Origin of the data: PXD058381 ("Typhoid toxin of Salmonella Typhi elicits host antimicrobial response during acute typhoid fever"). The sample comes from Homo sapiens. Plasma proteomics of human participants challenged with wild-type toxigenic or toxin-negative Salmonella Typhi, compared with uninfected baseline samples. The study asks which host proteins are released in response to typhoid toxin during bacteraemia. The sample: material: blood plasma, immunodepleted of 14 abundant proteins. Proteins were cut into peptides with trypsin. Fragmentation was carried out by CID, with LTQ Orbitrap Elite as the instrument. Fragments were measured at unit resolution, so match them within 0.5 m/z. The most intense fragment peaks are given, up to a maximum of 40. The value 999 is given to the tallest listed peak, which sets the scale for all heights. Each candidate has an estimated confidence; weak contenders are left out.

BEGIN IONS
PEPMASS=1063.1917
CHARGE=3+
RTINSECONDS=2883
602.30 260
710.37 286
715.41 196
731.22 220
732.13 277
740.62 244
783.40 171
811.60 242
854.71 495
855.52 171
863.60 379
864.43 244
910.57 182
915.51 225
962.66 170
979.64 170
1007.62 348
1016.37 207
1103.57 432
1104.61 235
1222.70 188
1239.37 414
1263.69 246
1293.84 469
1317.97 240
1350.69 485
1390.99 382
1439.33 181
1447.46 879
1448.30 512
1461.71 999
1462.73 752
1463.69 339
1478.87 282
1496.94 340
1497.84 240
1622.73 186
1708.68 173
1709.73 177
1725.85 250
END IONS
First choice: GHVLFRPTVSQQQSC(+57.02)PTC(+57.02)STSLLNGHFK selected as M+1
Match confidence: fairly confident, 90%
Runners-up: none found
Elemental formula: C137H216N42O42S2; Matched intensity: 71%; Measured neutral mass: 3186.553 Da (M+1 peak); Stretches of unproven order: G1-H2, V3-L4, F5-R6, P7-V9, S10-Q11, P16-T17, S19-T20, S21-L22, N24-K28
Assigned peaks:
y5: 602.30
b6: 710.37
y6: 715.41
b14²⁺: 783.40
y14²⁺: 811.60
y15²⁺ or b15-H2O²⁺: 854.71
b15²⁺: 863.60
y8: 915.51
b17²⁺: 962.66
a9: 979.64
b9: 1007.62
y10: 1103.57
y10 M+1: 1104.61
b11: 1222.70
y22²⁺: 1239.37
y11: 1263.69
b12: 1350.69
y24²⁺: 1390.99
y25²⁺ or b26²⁺: 1447.46
y13: 1461.71
y13 M+1: 1462.73
b13: 1478.87
y26²⁺: 1496.94
y15: 1708.68
y15 M+1: 1709.73
b15: 1725.85